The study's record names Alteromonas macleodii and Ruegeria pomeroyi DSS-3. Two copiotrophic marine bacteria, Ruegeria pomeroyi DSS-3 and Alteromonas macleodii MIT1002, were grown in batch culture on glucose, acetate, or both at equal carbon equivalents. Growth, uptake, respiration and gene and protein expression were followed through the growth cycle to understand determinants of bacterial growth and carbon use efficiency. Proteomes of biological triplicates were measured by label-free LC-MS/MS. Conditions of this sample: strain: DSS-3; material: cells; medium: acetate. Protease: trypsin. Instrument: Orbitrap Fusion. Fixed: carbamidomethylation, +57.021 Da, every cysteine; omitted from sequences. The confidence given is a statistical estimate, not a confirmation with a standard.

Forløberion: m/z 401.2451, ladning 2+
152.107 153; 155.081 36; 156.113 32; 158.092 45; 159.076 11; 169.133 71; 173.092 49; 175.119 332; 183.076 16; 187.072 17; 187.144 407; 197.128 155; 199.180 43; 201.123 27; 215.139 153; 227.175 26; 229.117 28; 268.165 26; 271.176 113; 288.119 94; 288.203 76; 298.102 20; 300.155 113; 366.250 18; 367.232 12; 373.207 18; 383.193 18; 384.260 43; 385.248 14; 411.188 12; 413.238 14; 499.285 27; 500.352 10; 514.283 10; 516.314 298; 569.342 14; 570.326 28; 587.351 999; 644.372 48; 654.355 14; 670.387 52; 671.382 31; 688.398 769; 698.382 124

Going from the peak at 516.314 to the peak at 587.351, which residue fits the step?
That is a gap of 71.037, so it matches alanine (A) (residue mass 71.037).

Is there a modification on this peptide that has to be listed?
Nope.

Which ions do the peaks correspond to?
y(1) (175.119); y(2) (288.203); y(4) (516.314); y(5) (587.351); y(6) (688.398); b(2) (215.139); b(5) (514.283); y(1)-NH3 (158.092); y(2)-NH3 (271.176); y(3)-NH3 (384.260); y(4)-NH3 (499.285); y(5)-H2O (569.342); y(5)-NH3 (570.326); y(6)-H2O (670.387); b(2)-H2O (197.128); b(3)-H2O (268.165); b(4)-H2O (383.193); a(2) (187.144); internal TA-H2O (155.081); internal AD-CO (159.076); internal TA (173.092); internal AD (187.072); internal LI-CO (199.180); internal DL-CO (201.123); internal LI (227.175); internal DL (229.117); internal TAD (288.119); internal ADL (300.155); internal ADLI (413.238)

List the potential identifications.
LTADLIR
Confidence: high, 99%

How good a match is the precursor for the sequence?
Theory gives m/z 401.2451; the error is then +0.1 ppm.

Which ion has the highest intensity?
That's y(5) at m/z 587.351, in other words the last 5 residues (ADLIR), charge 1+.

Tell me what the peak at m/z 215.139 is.
The ion b(2) accounts for m/z 215.139: the first 2 residues (LT), charge 1+.

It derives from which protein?
Succinyl-diaminopimelate desuccinylase (dapE, Q5LN80, Ruegeria pomeroyi), residues 8 to 14.